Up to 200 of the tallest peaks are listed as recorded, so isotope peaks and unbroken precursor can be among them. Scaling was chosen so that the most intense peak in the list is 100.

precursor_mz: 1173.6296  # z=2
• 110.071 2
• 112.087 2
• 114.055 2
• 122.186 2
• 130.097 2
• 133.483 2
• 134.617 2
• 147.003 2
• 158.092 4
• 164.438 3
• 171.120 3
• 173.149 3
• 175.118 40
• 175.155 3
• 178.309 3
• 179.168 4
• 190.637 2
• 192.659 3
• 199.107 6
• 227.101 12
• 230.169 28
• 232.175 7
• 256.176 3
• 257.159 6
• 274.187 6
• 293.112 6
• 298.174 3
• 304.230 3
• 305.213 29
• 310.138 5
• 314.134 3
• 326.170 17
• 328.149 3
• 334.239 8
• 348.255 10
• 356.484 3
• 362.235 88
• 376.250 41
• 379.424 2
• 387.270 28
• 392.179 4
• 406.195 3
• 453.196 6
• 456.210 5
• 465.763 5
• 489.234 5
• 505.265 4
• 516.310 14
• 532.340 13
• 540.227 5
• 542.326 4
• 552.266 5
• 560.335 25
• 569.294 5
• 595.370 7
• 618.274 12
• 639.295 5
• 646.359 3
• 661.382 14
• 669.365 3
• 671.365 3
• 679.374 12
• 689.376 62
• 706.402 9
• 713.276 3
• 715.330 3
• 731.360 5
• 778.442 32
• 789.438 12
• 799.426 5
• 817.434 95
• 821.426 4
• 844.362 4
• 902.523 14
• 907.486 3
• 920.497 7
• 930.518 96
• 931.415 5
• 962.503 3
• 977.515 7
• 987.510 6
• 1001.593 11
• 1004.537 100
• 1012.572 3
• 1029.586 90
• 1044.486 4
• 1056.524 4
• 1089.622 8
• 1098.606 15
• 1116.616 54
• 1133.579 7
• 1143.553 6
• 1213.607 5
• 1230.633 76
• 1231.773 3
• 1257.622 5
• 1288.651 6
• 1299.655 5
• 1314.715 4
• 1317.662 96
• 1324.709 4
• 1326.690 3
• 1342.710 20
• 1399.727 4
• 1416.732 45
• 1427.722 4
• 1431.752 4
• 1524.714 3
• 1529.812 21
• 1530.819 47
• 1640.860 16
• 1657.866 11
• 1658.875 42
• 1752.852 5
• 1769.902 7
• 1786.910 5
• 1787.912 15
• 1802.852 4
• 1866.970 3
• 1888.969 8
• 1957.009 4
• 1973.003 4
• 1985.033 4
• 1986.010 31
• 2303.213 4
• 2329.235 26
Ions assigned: imm. R-NH3 (112.087); y1-NH3 (158.092); y1 (175.118); int. PT (199.107); int. PE (227.101); y2-H2O (256.176); y2-NH3 (257.159); y2 (274.187); int. YE (293.112); cleaved tag (305.213); int. PTE-H2O (310.138); int. SPE (314.134); int. PEV (326.170); int. PTE (328.149); a1 (334.239); b1 (362.235); y3 (387.270); int. EVY (392.179); int. YEI (406.195); int. PEPE (453.196); int. PTEQ (456.210); int. PEVY (489.234); int. VYEI (505.265); y4 (516.310); a3 (532.340); b3-H2O (542.326); int. PEPEV (552.266); b3 (560.335); int. PTEQL (569.294); int. PEVYE (618.274); a4 (661.382); b4-H2O (671.365); y5 (679.374); b4 (689.376); int. PEPEVY (715.330); int. PEVYEI (731.360); y6 (778.442); a5 (789.438); b5-H2O (799.426); b5 (817.434); a6 (902.523); y7 (907.486); b6 (930.518); y8-NH3 (987.510); a7 (1001.593); y8 (1004.537); b7 (1029.586); b8-H2O (1098.606); b8 (1116.616); y9 (1133.579); y10-NH3 (1213.607); y10 (1230.633); y11-H2O (1299.655); a10 (1314.715); y11 (1317.662); b10-H2O (1324.709); b10 (1342.710); y12 (1416.732); y13 (1529.812); y14-NH3 (1640.860); y14 (1657.866); y15-NH3 (1769.902); y15 (1786.910)
Interpretation: [+304.2071]-GPTEQLVSPEPEVYEIVR
Match confidence: high
Competing matches: none
Modifications: a TMTpro tag on the N-terminus; Formula: C99[13C]7H169N23[15N]2O34; Share of listed intensity explained: 74%; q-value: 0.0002; Order not shown by the fragments: P2-T3

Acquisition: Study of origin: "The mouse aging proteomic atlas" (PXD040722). Organism of origin: Mus musculus. Recorded for this sample: strain: C57BL/6J; genotype: wild type; mixed in run: ages 6, 15, 24 and 30 months. Protease used: trypsin. Run on Orbitrap Fusion Lumos.